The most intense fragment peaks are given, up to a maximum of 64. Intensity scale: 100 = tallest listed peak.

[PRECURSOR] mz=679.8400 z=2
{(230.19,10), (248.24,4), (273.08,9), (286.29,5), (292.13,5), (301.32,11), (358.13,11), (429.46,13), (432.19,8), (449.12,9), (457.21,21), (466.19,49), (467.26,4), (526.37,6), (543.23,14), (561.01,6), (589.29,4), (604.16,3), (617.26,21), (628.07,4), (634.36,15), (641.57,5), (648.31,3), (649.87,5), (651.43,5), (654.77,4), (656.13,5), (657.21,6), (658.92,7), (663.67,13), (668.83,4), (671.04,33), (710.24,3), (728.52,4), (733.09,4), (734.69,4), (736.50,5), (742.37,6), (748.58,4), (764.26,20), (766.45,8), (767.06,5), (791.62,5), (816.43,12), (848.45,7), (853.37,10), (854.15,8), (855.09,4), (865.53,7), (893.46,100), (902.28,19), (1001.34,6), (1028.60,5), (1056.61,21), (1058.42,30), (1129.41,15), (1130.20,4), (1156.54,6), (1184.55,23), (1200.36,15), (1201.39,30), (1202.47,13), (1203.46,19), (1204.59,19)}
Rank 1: (+229.16)-AGVC(+57.02)FEYQR - very strong
PTMs: a TMT 6/10/11-plex tag on the N-terminus and carbamidomethylation on C4
Precursor mass error: +0.2 ppm
From protein: Activator of C kinase protein 1 (ACK1, Q07622)
Neutral mass: 1357.665 Da
Order not shown by the fragments: Y7-Q8
Peaks accounted for:
  466.19 y3
  742.37 y5
  902.28 y6
  1001.34 y7
  1058.42 y8
  301.32 b1
  358.13 b2
  457.21 b3
  617.26 b4
  764.26 b5
  893.46 b6
  1184.55 b8
  449.12 y3-NH3
  273.08 a1
  589.29 a4
  1156.54 a8
  671.04 precursor-H2O++
  467.26 y3 13C

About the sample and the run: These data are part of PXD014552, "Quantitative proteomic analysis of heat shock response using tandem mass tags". Organism of origin: Saccharomyces cerevisiae. Low-resolution MS/MS; allow 0.5 m/z on fragment masses.